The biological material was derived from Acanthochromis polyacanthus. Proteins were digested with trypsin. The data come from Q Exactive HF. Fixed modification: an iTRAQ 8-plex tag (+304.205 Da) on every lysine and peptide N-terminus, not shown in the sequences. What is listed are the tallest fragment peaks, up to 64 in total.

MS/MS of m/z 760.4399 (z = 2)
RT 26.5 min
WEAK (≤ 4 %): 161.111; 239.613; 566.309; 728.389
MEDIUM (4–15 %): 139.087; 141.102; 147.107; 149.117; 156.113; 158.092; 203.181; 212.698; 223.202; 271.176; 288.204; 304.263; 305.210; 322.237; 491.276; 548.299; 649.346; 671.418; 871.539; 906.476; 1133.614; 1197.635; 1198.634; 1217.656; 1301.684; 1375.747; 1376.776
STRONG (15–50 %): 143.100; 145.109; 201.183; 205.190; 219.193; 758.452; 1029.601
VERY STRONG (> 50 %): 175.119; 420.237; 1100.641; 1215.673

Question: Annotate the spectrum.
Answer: 158.092 [y1-NH3+], 175.119 [y1+], 271.176 [y2-NH3+], 288.204 [y2+], 305.210 [whole tag], 420.237 [b1+], 491.276 [b2+], 548.299 [b3+], 649.346 [b4+], 671.418 [y6+], 758.452 [y7+], 871.539 [y8+], 906.476 [b7+], 1029.601 [y10+], 1100.641 [y11+], 1133.614 [b9+]

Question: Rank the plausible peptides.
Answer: DAGTISGLNVLR
Posterior probability: 99%

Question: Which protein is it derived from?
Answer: Heat shock cognate 70 (A0A3Q1FI78), residues 160 to 171; it is shared, with other genes numbering 3.

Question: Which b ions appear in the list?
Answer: b1, b2, b3, b4, b7 and b9.

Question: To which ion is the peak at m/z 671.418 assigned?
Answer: Identity of m/z 671.418: y6+ - the last 6 residues (GLNVLR), charge 1+.